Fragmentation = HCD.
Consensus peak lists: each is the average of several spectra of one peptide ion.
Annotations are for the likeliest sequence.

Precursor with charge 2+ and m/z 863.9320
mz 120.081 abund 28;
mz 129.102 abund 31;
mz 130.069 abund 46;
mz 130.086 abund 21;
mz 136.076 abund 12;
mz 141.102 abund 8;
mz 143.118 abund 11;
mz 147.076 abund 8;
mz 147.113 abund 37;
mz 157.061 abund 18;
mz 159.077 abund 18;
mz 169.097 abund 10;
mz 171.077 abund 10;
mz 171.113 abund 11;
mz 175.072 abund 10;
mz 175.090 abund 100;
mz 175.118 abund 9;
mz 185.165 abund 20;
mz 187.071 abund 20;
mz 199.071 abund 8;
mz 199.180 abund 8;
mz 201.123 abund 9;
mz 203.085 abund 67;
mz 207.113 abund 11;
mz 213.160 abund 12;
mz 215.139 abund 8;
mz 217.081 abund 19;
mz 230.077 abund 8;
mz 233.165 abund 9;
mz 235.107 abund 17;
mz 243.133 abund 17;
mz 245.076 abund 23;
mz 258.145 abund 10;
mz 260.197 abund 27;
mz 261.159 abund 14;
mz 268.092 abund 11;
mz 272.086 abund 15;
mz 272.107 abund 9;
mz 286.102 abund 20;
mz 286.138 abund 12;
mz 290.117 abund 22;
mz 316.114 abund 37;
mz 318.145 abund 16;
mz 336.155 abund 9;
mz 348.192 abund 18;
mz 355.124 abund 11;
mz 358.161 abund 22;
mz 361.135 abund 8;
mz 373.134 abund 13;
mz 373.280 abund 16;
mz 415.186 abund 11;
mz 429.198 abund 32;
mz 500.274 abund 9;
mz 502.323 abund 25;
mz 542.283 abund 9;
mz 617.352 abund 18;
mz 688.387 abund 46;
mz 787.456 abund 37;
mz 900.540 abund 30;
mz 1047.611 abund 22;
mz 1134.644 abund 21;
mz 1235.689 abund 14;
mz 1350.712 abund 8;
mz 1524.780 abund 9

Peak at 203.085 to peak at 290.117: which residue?
Subtraction gives 87.032, which matches the residue mass of serine (S) (87.032).

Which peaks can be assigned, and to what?
147.113 [y1]; 260.197 [y2]; 373.280 [y3]; 502.323 [y4]; 617.352 [y5]; 688.387 [y6]; 787.456 [y7]; 900.540 [y8]; 1047.611 [y9]; 1134.644 [y10]; 1235.689 [y11]; 1350.712 [y12]; 1524.780 [y14]; 203.085 [b2]; 290.117 [b3]; 129.102 [y1-H2O]; 130.086 [y1-NH3]; 272.107 [b3-H2O]; 175.090 [a2]; 143.118 [int(VA-CO)]; 147.076 [int(SS-CO)]; 157.061 [int(SS-H2O)]; 159.077 [int(AS)]; 171.113 [int(VA)]; 175.072 [int(SS)]; 185.165 [int(LV-CO)]; 187.071 [int(AD)]; 199.071 [int(DT-H2O)]; 207.113 [int(SF-CO)]; 213.160 [int(LV)]; 215.139 [int(EL-CO)]; 217.081 [int(DT)]; 233.165 [int(FL-CO)]; 235.107 [int(SF)]; 243.133 [int(EL)]; 245.076 [int(DE)]; 261.159 [int(FL)]; 286.138 [int(VAD)]; 316.114 [int(ADE)]; 318.145 [int(TSF-H2O)]; 336.155 [int(TSF)]; 348.192 [int(SFL)]; 358.161 [int(DEL)]; 361.135 [int(ASSD)]; 415.186 [int(VADE)]; 429.198 [int(ADEL)]; 120.081 [Imm-F]

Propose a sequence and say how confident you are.
MASSDTSFLVADELIK
Chance of being right: 99%

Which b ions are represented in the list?
b2 and b3.